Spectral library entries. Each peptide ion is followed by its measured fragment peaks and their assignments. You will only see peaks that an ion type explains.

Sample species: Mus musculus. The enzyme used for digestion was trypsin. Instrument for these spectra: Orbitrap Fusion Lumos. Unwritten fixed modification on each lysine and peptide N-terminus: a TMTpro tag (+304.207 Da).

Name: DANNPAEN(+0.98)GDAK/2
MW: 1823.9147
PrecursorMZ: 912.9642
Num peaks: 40
298.140 3 internal-PAE
305.214 24 whole tag
413.167 5 internal-PAEN(+0.98)
420.242 73 b1
451.320 42 y1
463.284 7 a2
491.278 22 b2
522.357 94 y2
577.327 9 a3
585.216 9 internal-PAEN(+0.98)GD
605.322 45 b3
637.385 11 y3
691.370 26 a4
694.406 70 y4
701.354 3 b4-H2O
702.339 10 b4-NH3
719.365 100 b4
809.433 26 y5
816.417 12 b5
859.460 7 a6
870.429 6 b6-NH3
887.454 20 b6
903.959 6 precursor-H2O++
920.464 7 y6-H2O
938.475 20 y6
988.501 5 a7
999.469 3 b7-NH3
1009.512 10 y7
1016.496 17 b7
1088.556 9 y8-H2O
1106.565 67 y8
1114.499 7 b8-NH3
1131.524 38 b8
1188.546 4 b9
1220.608 10 y9
1286.548 7 b10-NH3
1303.573 28 b10
1334.652 5 y10
1374.612 7 b11
1405.688 12 y11
ID confidence: 0.99

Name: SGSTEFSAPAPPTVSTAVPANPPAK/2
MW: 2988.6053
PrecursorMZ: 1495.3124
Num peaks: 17
392.245 6 b1
451.320 17 y1
522.359 5 y2
619.409 12 y3
637.347 7 b4
698.454 5 y4-H2O
716.462 100 y4
766.390 9 b5
830.509 7 y5
885.468 6 a6
913.454 8 b6
998.594 43 y7
1000.489 14 b7
1043.529 6 a8
1053.516 13 b8-H2O
1071.528 31 b8
1239.616 22 b10
ID confidence: 0.99

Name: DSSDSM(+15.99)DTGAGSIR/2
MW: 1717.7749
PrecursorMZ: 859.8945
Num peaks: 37
158.092 3 y1-NH3
175.119 22 y1
271.176 5 y2-NH3
288.203 6 y2
305.214 4 whole tag
358.208 3 y3-NH3
375.235 3 y3
392.246 4 a1
415.229 4 y4-NH3
420.241 25 b1
432.256 4 y4
479.278 3 a2
503.293 3 y5
507.273 5 b2
543.288 3 y6-NH3
560.315 20 y6
566.310 4 a3
594.305 4 b3
643.352 3 y7-H2O
644.337 6 y7-NH3
661.362 100 y7
709.332 26 b4
768.369 6 a5
776.389 9 y8
796.361 5 b5
946.457 47 y10-CH4SO
994.428 19 b7-CH4SO
1010.456 7 y10
1058.427 5 b7
1061.484 4 y11-CH4SO
1095.476 2 b8-CH4SO
1148.516 5 y12-CH4SO
1152.494 3 b9-CH4SO
1223.530 3 b10-CH4SO
1235.547 41 y13-CH4SO
1299.544 4 y13
1367.585 3 b12-CH4SO
ID confidence: 0.99